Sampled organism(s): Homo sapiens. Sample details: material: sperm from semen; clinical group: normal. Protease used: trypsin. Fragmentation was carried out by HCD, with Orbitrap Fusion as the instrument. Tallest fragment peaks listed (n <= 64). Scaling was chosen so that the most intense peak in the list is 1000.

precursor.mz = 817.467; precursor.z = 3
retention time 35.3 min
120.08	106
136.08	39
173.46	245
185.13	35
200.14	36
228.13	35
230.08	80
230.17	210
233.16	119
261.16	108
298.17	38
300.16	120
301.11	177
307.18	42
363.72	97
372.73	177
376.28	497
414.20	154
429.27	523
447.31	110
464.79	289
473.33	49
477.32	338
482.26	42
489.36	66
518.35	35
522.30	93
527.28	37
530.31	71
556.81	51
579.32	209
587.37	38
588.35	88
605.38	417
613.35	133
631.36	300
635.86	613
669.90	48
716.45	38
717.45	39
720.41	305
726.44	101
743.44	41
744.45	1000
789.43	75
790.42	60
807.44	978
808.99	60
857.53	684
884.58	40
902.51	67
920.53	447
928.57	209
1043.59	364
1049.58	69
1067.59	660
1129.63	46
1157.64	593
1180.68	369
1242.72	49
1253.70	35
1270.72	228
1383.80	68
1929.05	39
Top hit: (+229.16)-QATTIIADNIIFLSDQTK(+229.16)
Chance of being right: 99%
Not ruled out: none found
Modifications: a TMT 6/10/11-plex tag on the N-terminus and a TMT 6/10/11-plex tag on K18; Elemental formula: C104[13C]8H186N24[15N]2O34; Monoisotopic mass: 2449.3834 Da; Backbone bonds with an ion: 16 of 17; Protein match: Single-stranded DNA-binding protein, mitochondrial (SSBP1, Q04837); Taxon: Homo sapiens
Fragment ions:
120.08	106 immonium F
136.08	39 ?
173.46	245 ?
185.13	35 internal IA
200.14	36 internal NI-CO
228.13	35 internal NI
230.08	80 internal DN
230.17	210 tag ion
233.16	119 internal IF-CO
261.16	108 internal IF
298.17	38 ?
300.16	120 internal IAD
301.11	177 internal ADN
307.18	42 ?
363.72	97 ?
372.73	177 ?
376.28	497 y(1)
414.20	154 internal IADN
429.27	523 b(2)
447.31	110 ?
464.79	289 ?
473.33	49 ?
477.32	338 y(2)
482.26	42 ?
489.36	66 ?
518.35	35 ?
522.30	93 ?
527.28	37 ?
530.31	71 b(3)
556.81	51 ?
579.32	209 ?
587.37	38 y(3)-H2O
588.35	88 y(3)-NH3
605.38	417 y(3)
613.35	133 b(4)-H2O
631.36	300 b(4)
635.86	613 ?
669.90	48 ?
716.45	38 a(5)
717.45	39 ?
720.41	305 y(4)
726.44	101 b(5)-H2O
743.44	41 ?
744.45	1000 b(5)
789.43	75 y(5)-H2O
790.42	60 ?
807.44	978 y(5)
808.99	60 ?
857.53	684 b(6)
884.58	40 ?
902.51	67 y(6)-H2O
920.53	447 y(6)
928.57	209 b(7)
1043.59	364 b(8)
1049.58	69 y(7)-H2O
1067.59	660 y(7)
1129.63	46 ?
1157.64	593 b(9)
1180.68	369 y(8)
1242.72	49 a(10)
1253.70	35 b(10)-NH3
1270.72	228 b(10)
1383.80	68 b(11)
1929.05	39 ?